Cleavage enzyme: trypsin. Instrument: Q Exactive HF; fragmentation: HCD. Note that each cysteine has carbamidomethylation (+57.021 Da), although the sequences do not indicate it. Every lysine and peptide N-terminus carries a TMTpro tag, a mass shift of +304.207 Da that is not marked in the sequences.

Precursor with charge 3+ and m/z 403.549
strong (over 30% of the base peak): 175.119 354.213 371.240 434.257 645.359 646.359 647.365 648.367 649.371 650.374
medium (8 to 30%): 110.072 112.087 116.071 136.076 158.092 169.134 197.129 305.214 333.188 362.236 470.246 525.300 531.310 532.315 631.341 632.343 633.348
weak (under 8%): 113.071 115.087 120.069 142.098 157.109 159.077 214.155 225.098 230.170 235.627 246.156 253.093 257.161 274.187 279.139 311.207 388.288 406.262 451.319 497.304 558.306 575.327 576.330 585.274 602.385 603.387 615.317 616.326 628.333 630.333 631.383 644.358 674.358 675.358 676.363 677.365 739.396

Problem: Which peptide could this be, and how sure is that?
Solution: GYVDHSAR, probability 99%

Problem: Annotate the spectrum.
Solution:
ion	m/z
y1	175.119
y2	246.156
y3	333.188
y4	470.246
y4++	235.627
y5	585.274
b1	362.236
b2	525.300
b4	739.396
y1-H2O	157.109
y1-NH3	158.092
a2	497.304
imm(H)	110.072
imm(R-NH3)	112.087
imm(Y)	136.076
intact tag	305.214